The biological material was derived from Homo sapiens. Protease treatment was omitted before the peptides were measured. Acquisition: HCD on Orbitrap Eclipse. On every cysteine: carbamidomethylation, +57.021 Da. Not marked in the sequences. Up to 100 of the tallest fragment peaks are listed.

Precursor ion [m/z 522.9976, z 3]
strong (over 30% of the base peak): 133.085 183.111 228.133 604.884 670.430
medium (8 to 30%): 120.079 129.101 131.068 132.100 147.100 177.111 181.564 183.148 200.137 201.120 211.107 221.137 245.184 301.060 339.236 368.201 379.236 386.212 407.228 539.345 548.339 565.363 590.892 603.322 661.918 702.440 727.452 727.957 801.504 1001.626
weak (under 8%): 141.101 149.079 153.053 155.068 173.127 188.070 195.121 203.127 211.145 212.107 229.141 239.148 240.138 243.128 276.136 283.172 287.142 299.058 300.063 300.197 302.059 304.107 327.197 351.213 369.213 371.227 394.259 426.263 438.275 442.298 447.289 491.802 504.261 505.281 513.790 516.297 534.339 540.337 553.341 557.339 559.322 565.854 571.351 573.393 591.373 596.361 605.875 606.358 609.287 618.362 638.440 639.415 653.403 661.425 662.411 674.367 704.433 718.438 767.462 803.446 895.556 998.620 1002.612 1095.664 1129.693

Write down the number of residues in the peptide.
Its length is 14 residues.

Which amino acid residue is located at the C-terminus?
Leucine or isoleucine, symbol L/I.

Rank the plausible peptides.
LNPLKSIVEKSILL
Conf.: 99%
Other possibilities: none

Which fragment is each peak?
y12(2+) (670.430), b2 (228.133), b2-17 (211.107), y1 (132.100), a2 (200.137), y2 (245.184), y10(2+) (565.363), y6 (702.440), y13(2+)+i (727.957), y13(2+) (727.452), y7 (801.504), y9 (1001.626), b12(2+) (661.918), PLK internal (339.236), y12-18(2+) (661.425), LKSI internal (442.298), y12(3+) (447.289), b11-18(2+) (596.361), b6(2+) (327.197), y5 (573.393), b13(2+) (718.438), b6 (653.403), b4 (438.275), b10-17(2+) (553.341)